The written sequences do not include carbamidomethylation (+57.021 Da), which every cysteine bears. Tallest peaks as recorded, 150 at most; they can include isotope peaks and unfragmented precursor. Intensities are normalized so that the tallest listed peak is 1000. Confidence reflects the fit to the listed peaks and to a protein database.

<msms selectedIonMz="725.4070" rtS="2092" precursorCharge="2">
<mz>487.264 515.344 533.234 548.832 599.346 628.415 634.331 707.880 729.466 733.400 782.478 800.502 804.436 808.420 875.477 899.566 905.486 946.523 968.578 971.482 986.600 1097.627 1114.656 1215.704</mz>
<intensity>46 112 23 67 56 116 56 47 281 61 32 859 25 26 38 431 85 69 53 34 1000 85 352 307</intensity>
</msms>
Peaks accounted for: 628.415 = y5; 729.466 = y6; 800.502 = y7; 899.566 = y8; 986.600 = y9; 1114.656 = y10; 1215.704 = y11; 782.478 = y7-H2O; 968.578 = y9-H2O; 1097.627 = y10-NH3; 548.832 = y10-H2O 2+; 599.346 = y11-H2O 2+; 533.234 = b5-H2O
Peptide: AYTQSVATLNLLR
Confidence: almost certain, 99%
PTMs: none | Elemental formula: C64H108N18O20 | Monoisotopic mass: 1448.7987 Da | Error: +0.5 ppm | Bond coverage: 7 of 12 | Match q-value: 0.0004 | Stretches of unproven order: A1-Y2, L9-R13
Probable second peptide in the scan: KPSPGNLNYPSITAVFPTNR, charge 3, m/z 725.05; its peaks: 487.264 = y4; 634.331 = y5; 733.400 = y6; 804.436 = y7; 905.486 = y8

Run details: Derived from Arabidopsis thaliana. Experimental condition: material: rosette leaf, StrepTactin affinity eluate. Protease: trypsin. Which instrument? Q Exactive.